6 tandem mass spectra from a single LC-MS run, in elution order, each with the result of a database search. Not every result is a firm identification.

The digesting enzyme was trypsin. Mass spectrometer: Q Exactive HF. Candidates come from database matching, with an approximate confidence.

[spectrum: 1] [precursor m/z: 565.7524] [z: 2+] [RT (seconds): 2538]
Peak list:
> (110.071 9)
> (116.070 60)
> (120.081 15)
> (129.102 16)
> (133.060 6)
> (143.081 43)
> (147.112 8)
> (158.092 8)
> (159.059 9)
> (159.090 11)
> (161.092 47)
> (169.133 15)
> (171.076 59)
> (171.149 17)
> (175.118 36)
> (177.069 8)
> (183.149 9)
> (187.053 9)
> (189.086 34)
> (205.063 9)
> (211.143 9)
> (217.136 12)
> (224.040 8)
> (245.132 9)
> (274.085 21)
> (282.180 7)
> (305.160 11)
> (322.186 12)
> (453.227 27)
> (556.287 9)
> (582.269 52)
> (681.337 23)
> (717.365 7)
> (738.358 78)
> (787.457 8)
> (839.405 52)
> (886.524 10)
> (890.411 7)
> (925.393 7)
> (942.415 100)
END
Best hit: STCTGVEMFR
Certainty: 90%
What each peak is: 175.118 (y1 +R) | 322.186 (y2 +F) | 453.227 (y3 +M) | 582.269 (y4 +E) | 681.337 (y5 +V) | 738.358 (y6 +G) | 839.405 (y7 +T) | 942.415 (y8 +C) | 189.086 (b2 +ST) | 158.092 (y1-NH3) | 305.160 (y2-NH3) | 925.393 (y8-NH3) | 171.076 (b2-H2O) | 274.085 (b3-H2O) | 161.092 (a2) | 177.069 (TC-CO internal) | 187.053 (TC-H2O internal) | 205.063 (TC internal) | 120.081 (imm. F)

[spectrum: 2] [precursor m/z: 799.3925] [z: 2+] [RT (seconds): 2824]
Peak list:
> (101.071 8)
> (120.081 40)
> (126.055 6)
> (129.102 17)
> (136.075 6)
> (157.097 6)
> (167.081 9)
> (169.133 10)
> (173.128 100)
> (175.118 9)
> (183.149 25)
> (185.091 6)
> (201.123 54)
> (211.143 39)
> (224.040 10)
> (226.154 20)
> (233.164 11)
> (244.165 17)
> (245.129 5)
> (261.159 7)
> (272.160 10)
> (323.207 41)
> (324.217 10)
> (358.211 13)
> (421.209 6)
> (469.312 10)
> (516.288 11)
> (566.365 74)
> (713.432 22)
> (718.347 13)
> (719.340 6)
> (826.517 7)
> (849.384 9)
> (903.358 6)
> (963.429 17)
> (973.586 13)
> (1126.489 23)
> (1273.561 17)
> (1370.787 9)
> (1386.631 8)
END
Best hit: LPLFYNMSDVNQR picked at isotope +1
Certainty: 90%
What each peak is: 175.118 (y1 +R) | 516.288 (y4 +VNQ) | 718.347 (y6 +SD) | 849.384 (y7 +M) | 963.429 (y8 +N) | 1126.489 (y9 +Y) | 1273.561 (y10 +F) | 1386.631 (y11 +L) | 211.143 (b2 +LP) | 183.149 (a2) | 358.211 (PLF internal) | 101.071 (imm. Q) | 120.081 (imm. F) | 136.075 (imm. Y)

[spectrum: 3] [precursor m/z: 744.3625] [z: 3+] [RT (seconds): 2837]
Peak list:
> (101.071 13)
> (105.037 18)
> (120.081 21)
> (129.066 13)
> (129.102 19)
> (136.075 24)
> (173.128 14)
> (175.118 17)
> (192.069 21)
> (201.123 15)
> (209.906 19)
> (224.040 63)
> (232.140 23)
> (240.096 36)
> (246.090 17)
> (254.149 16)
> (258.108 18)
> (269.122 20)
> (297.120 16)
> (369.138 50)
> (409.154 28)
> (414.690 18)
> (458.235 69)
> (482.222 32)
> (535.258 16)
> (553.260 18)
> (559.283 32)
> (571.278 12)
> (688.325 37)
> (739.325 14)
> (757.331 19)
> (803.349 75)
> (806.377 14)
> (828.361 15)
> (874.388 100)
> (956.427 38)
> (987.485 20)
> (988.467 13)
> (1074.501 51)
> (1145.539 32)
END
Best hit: EQELADAAQLSSLADETPEGR picked at isotope +1
Certainty: 90%
What each peak is: 175.118 (y1 +R) | 232.140 (y2 +G) | 458.235 (y4 +PE) | 559.283 (y5 +T) | 688.325 (y6 +E) | 803.349 (y7 +D) | 874.388 (y8 +A) | 1074.501 (y10 +SL) | 258.108 (b2 +EQ) | 571.278 (b5 +ELA) | 757.331 (b7 +DA) | 828.361 (b8 +A) | 956.427 (b9 +Q) | 240.096 (b2-H2O) | 369.138 (b3-H2O) | 482.222 (b4-H2O) | 553.260 (b5-H2O) | 739.325 (b7-H2O) | 173.128 (LS-CO internal) | 201.123 (LS internal) | 101.071 (imm. Q)

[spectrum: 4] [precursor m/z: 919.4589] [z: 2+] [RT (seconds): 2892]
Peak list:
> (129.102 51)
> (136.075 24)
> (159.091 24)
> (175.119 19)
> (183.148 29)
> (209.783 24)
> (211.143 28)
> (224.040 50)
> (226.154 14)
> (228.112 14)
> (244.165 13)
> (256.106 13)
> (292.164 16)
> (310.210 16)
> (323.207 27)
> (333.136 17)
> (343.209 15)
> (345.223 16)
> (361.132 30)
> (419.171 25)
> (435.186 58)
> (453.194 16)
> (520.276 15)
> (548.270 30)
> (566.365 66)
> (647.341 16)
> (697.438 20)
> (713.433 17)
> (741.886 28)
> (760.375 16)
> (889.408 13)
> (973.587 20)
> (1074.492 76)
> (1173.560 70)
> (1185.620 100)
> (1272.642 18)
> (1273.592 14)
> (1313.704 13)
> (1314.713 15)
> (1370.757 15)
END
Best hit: WC[+71.0371]YKPFEDLIQPAR picked at isotope +1
Certainty: 80%
What each peak is: 175.119 (y1 +R) | 343.209 (y3 +PA) | 697.438 (y6 +LIQ) | 1185.620 (y10) | 1313.704 (y11 +K) | 361.132 (b2 +WC[+71.0371]) | 333.136 (a2) | 136.075 (imm. Y) | 159.091 (imm. W) | 1314.713 (y11 iso1)

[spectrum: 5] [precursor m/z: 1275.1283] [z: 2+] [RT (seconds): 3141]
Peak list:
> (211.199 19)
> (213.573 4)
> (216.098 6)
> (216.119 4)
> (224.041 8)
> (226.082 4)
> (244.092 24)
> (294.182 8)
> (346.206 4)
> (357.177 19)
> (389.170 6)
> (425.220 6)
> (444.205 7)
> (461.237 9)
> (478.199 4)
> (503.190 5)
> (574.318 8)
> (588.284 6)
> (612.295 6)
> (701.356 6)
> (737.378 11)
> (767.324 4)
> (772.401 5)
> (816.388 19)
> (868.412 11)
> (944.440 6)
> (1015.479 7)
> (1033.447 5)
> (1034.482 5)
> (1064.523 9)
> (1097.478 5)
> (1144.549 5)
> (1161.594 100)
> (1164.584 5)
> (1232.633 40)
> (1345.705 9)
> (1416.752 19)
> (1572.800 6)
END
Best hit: NELSSVDGC[+71.0371]GVAIAPPVMYLDQAK picked at isotope +1
Certainty: 90%
What each peak is: 346.206 (y3 +QAK) | 461.237 (y4 +D) | 574.318 (y5 +L) | 737.378 (y6 +Y) | 868.412 (y7 +M) | 1161.594 (y10 +PPV) | 1232.633 (y11 +A) | 1345.705 (y12 +I) | 1416.752 (y13 +A) | 244.092 (b2 +NE) | 357.177 (b3 +L) | 444.205 (b4 +S) | 1144.549 (y10-NH3) | 226.082 (b2-H2O) | 612.295 (b6-H2O) | 216.098 (a2) | 294.182 (PPV internal) | 425.220 (PPVM internal) | 588.284 (PPVMY internal)

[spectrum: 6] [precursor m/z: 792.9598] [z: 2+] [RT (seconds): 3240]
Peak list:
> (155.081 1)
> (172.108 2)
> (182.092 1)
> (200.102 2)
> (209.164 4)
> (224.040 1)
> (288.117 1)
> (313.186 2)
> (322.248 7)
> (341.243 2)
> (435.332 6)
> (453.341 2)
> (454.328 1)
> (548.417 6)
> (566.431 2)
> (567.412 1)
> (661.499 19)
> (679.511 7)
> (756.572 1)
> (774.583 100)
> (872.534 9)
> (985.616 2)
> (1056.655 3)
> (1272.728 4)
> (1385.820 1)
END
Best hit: QAISEALPQFIVLR
Certainty: 90%
What each peak is: 872.534 (y7) | 985.616 (y8 +L) | 1056.655 (y9 +A) | 1272.728 (y11 +SE) | 1385.820 (y12 +I) | 200.102 (b2 +QA) | 313.186 (b3 +I) | 182.092 (b2-H2O) | 172.108 (a2)